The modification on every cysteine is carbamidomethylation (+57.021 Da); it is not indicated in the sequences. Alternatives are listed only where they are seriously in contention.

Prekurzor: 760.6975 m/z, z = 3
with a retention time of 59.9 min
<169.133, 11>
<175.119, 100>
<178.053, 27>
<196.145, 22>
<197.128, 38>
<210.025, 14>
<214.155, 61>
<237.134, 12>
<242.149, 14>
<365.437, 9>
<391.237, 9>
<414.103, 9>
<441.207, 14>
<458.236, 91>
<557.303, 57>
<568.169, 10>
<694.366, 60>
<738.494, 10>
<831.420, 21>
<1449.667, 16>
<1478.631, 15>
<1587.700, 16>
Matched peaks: 175.119 y1, 458.236 y4, 557.303 y5, 694.366 y6, 831.420 y7, 242.149 b2, 1449.667 b13, 441.207 y4-NH3, 214.155 a2, 169.133 internal VP-CO, 197.128 internal VP, 237.134 internal HV
Best hit: QLSSDGEREAFTQHHVPADR
Estimated confidence: 90%
Competing matches: none in contention
Formula: C95H146N32O34 | Precursor mass error: +1.2 ppm | Matched intensity: 78% | Cleavages seen: 6 of 19 | Species: Leishmania tarentolae | Precursor neutral mass: 2279.071 Da | Stretches of unproven order: Q1-L2, S3-Q13, P17-D19

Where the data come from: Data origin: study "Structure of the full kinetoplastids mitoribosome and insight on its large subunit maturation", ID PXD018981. The study covers Leishmania tarentolae and Trypanosoma cruzi cruzi. Peptides were generated by digestion with trypsin. Spectra were acquired by HCD fragmentation; the instrument was Q Exactive.